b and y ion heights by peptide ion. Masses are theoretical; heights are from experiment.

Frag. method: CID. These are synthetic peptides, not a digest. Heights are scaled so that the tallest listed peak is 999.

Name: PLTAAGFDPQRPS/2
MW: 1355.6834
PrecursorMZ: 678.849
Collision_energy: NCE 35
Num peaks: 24
203.103 70 y2+
211.144 30 b2+
312.192 100 b3+
359.204 50 y3+
383.229 80 b4+
454.266 150 b5+
487.262 30 y4+
511.287 50 b6+
573.781 50 y11++
577.801 360 b11++
584.315 999 y5+
626.328 260 b12++
630.323 60 y12++
658.356 80 b7+
699.342 250 y6+
773.383 649 b8+
846.410 180 y7+
903.432 669 y8+
974.469 280 y9+
998.494 60 b10+
1045.506 150 y10+
1146.554 240 y11+
1154.595 400 b11+
1259.638 10 y12+

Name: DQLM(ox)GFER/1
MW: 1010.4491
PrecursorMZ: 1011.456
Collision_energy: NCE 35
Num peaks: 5
508.251 30 y4+
708.302 20 b6+
768.371 20 y6+
837.345 20 b7+
896.429 999 y7+

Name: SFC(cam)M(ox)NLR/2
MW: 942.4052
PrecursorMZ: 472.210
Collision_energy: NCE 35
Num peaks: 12
175.119 130 y1+
235.108 200 b2+
288.203 40 y2+
355.160 999 y5++
395.138 50 b3+
402.246 90 y3+
428.694 170 y6++
542.174 30 b4+
549.281 190 y4+
656.217 20 b5+
709.312 989 y5+
769.301 100 b6+

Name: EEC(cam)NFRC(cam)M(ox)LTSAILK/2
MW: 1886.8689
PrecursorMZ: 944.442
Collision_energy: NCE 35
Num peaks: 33
373.281 195 y3+
419.123 49 b3+
444.318 97 y4+
531.350 292 y5+
533.166 49 b4+
572.204 171 b8++
604.828 49 y10++
628.746 97 b9++
632.398 195 y6+
678.362 122 y11++
679.270 317 b10++
680.234 97 b5+
722.786 146 b11++
735.384 195 y12++
745.482 97 y7+
758.305 463 b12++
814.847 268 b13++
815.399 999 y13++
836.336 292 b6+
871.389 195 b14++
879.920 560 y14++
892.517 122 y8+
996.366 122 b7+
1052.548 146 y9+
1143.402 171 b8+
1208.649 97 y10+
1256.486 171 b9+
1357.533 219 b10+
1444.565 97 b11+
1515.603 341 b12+
1628.687 658 b13+
1629.791 244 y13+
1741.771 317 b14+

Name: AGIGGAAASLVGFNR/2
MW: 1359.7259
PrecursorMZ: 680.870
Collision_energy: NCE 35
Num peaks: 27
289.162 90 y2+
299.171 20 b4+
356.193 20 b5+
396.722 40 y7++
427.230 100 b6+
436.230 200 y3+
467.759 30 y9++
493.252 999 y4+
498.267 130 b7+
560.299 50 y12++
569.304 190 b8+
592.320 619 y5+
616.841 80 y13++
645.352 20 y14++
656.336 90 b9+
705.404 280 y6+
769.420 150 b10+
792.436 779 y7+
863.473 719 y8+
868.489 390 b11+
925.510 120 b12+
934.510 589 y9+
1005.548 130 y10+
1062.569 150 y11+
1072.579 70 b13+
1119.591 150 y12+
1186.621 30 b14+

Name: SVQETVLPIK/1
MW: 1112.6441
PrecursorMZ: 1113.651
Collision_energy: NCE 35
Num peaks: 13
357.250 690 y3+
444.209 145 b4+
470.334 999 y4+
545.257 218 b5+
569.402 164 y5+
644.325 436 b6+
670.450 418 y6+
757.409 363 b7+
799.492 236 y7+
854.462 127 b8+
927.551 200 y8+
967.546 200 b9+
1026.619 36 y9+

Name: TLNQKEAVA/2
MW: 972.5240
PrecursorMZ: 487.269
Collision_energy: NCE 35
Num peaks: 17
189.123 50 y2+
215.139 170 b2+
293.171 20 b5++
329.182 30 b3+
380.203 130 y7++
389.203 10 y4+
393.211 150 b7++
436.745 30 y8++
442.745 999 b8++
457.241 140 b4+
517.298 60 y5+
585.336 50 b5+
645.357 60 y6+
714.378 50 b6+
759.400 480 y7+
785.415 320 b7+
884.484 70 b8+

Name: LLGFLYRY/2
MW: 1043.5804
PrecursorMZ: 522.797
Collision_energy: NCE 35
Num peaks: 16
182.081 80 y1+
227.175 250 b2+
284.197 60 b3+
338.182 40 y2+
409.713 80 y6++
431.265 200 b4+
432.261 260 b7++
466.255 60 y7++
501.246 320 y3+
544.349 90 b5+
614.330 250 y4+
707.413 20 b6+
761.398 80 y5+
818.420 999 y6+
863.514 120 b7+
931.504 30 y7+